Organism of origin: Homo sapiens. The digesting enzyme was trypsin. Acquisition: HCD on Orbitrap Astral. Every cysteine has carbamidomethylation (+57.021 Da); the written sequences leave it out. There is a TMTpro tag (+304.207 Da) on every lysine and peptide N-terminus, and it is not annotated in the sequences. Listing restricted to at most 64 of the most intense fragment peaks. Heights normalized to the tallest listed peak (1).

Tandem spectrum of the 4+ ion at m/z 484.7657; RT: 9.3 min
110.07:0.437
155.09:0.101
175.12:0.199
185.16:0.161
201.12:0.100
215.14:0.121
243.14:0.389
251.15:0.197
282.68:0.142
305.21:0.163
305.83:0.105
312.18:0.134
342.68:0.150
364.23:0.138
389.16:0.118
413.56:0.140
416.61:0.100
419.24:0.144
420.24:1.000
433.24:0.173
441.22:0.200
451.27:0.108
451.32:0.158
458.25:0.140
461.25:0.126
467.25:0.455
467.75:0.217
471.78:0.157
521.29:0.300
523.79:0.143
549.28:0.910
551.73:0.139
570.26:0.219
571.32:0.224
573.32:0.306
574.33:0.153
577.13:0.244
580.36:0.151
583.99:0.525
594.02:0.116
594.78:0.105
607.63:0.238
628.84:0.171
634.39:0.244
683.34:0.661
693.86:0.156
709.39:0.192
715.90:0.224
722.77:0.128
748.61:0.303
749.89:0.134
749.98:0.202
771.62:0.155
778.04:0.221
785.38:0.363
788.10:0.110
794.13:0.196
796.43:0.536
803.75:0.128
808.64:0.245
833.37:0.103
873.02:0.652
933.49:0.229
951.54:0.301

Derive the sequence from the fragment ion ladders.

The precursor sits at m/z 484.7657 with charge 4+, so the neutral mass is 1935.034 Da.

Reading the y ions from the C-terminus, with water plus a proton (19.018) as the start:
y1 175.12: +156.10 = R
y2 312.18: +137.06 = H
y3 441.22: +129.04 = E
y4 570.26: +129.04 = E
y5 683.34: +113.08 = L/I
y6 796.43: +113.09 = L/I
y7 933.49: +137.06 = H
The gap from the last y ion to the whole peptide (MH+) is 1002.55, which corresponds to an open gap

b series, reading in from the N-terminus, initial value a proton (1.007):
b1 420.24: +419.23 = D with the terminal +304.21
b2 549.28: +129.04 = E

b 549.28 plus y 933.49 differs from the neutral mass plus two protons by 454.28 = an open gap

What the steps support is DE{454.28}HLLEEHR; they leave the rest open. Mass does not tell L from I, so L stands for either.

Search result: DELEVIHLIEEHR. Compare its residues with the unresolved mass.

454.28 Da is LEVI, whose residues add up to 454.279.
Peptide mass: 1935.039 Da (calculated).

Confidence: 99%
Matched peaks: 175.12 = y1, 312.18 = y2, 441.22 = y3, 570.26 = y4, 683.34 = y5, 796.43 = y6, 933.49 = y7, 467.25 = y7++, 523.79 = y8++, 573.32 = y9++, 420.24 = b1, 549.28 = b2, 458.25 = y7-H2O++, 628.84 = y10-H2O++, 521.29 = a2, 251.15 = int(IH), 364.23 = int(IHL), 110.07 = imm H, 305.21 = whole tag